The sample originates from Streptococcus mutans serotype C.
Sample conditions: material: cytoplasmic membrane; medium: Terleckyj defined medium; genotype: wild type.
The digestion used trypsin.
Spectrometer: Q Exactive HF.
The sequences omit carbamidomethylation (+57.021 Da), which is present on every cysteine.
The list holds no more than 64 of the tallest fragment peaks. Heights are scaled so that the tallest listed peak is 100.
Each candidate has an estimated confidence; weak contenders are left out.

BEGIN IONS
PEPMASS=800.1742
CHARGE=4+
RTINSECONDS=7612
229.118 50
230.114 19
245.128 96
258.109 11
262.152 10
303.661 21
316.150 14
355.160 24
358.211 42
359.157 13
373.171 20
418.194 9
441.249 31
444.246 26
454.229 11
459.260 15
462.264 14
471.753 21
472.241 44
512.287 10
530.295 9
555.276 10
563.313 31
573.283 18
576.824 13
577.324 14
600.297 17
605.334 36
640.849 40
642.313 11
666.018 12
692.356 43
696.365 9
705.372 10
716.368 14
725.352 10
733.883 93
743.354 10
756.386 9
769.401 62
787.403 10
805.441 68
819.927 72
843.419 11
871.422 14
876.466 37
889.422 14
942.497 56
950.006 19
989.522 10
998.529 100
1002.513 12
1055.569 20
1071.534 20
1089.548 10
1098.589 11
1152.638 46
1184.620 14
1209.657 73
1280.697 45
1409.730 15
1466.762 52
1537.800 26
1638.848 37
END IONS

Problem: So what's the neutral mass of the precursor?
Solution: That works out to 3196.668 Da: (m/z − 1.00728) × 4.

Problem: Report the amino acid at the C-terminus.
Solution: Arginine, symbol R.

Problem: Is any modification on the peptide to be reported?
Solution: Modifications to report: none.

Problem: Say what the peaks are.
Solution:
* 229.118 = b2
* 230.114 = internal-TQ
* 245.128 = y2-NH3
* 258.109 = internal-AGE
* 262.152 = y2
* 316.150 = b3
* 355.160 = b4-H2O
* 358.211 = y3-NH3
* 359.157 = internal-TAGE
* 373.171 = b4
* 418.194 = internal-TSTQ
* 444.246 = a5
* 454.229 = b5-H2O
* 459.260 = internal-PFIT
* 462.264 = y4
* 471.753 = y8^2
* 472.241 = b5
* 530.295 = internal-PFITA
* 555.276 = b6-H2O
* 563.313 = y5
* 573.283 = b6
* 576.824 = y10^2
* 577.324 = y10^2 M+1
* 605.334 = y11^2
* 640.849 = y12^2
* 642.313 = b7-H2O
* 666.018 = y19^3
* 692.356 = y6
* 696.365 = y13-H2O^2
* 705.372 = y13^2
* 733.883 = y14^2
* 743.354 = b8-H2O
* 769.401 = y15^2
* 805.441 = y7
* 819.927 = y16^2
* 871.422 = b9-H2O
* 876.466 = y17^2
* 889.422 = b9
* 942.497 = y8
* 950.006 = y18^2
* 989.522 = y19-H2O^2
* 998.529 = y19^2
* 1002.513 = b10
* 1055.569 = y9
* 1071.534 = b11-H2O
* 1089.548 = b11
* 1098.589 = y21^2
* 1152.638 = y10
* 1184.620 = b12-H2O
* 1209.657 = y11
* 1280.697 = y12
* 1409.730 = y13
* 1466.762 = y14
* 1537.800 = y15
* 1638.848 = y16

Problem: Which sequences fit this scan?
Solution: DLSGVTSTQISLPFITAGEAGPLHLETSLSR
Match confidence: 99%

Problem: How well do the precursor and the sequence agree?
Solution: theoretical_mz=800.1727; error=+1.9 ppm.